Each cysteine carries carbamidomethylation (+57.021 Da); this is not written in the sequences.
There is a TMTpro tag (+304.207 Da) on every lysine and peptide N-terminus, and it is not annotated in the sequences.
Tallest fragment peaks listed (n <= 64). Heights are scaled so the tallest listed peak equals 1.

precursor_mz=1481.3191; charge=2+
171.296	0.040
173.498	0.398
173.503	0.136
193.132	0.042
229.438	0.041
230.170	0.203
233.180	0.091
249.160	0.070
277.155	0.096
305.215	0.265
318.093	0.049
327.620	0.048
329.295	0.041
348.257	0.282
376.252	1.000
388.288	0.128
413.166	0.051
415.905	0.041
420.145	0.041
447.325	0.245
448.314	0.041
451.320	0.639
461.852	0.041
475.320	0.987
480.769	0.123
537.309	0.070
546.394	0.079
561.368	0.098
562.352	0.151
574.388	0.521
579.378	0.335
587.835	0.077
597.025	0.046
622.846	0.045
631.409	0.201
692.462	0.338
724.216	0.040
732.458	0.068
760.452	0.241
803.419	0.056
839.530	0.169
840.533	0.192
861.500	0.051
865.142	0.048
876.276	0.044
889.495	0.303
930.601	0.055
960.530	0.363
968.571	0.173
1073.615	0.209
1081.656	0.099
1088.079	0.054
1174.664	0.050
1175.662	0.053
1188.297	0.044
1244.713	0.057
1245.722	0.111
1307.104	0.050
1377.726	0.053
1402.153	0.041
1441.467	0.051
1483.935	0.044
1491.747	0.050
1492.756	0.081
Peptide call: AVVGEEALTSDDLLYLEFLQK
Confidence: almost certain
Mods: only the fixed ones
Chemical formula: C123[13C]14H219N25[15N]4O42
Mass error: -0.2 ppm
Intensity explained: 74%
Bonds covered: 17 of 20
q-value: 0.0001
From protein: V-type proton ATPase subunit B, brain isoform (Atp6v1b2, P62815)
Position in protein: 437-457
Organism: Rattus norvegicus
Neutral mass: 2960.624 Da
What each peak is: 249.16 -> internal-LY-28; 277.16 -> internal-LY; 305.22 -> whole tag; 318.09 -> internal-SDD; 348.26 -> a_1; 376.25 -> b_1; 447.33 -> a_2; 451.32 -> y_1; 475.32 -> b_2; 546.39 -> a_3; 561.37 -> y_2-18; 562.35 -> y_2-17; 574.39 -> b_3; 579.38 -> y_2; 631.41 -> b_4; 692.46 -> y_3; 732.46 -> a_5; 760.45 -> b_5; 839.53 -> y_4; 861.50 -> a_6; 889.50 -> b_6; 960.53 -> b_7; 968.57 -> y_5; 1073.62 -> b_8; 1081.66 -> y_6; 1174.66 -> b_9; 1175.66 -> b_9 13C; 1244.71 -> y_7; 1491.75 -> b_12; 1492.76 -> b_12 13C

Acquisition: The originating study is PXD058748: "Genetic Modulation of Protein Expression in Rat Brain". The sample originates from Rattus norvegicus. Experimental condition: material: whole brain. Protein cleavage by trypsin. Instrument: Orbitrap Fusion (fragmentation by HCD).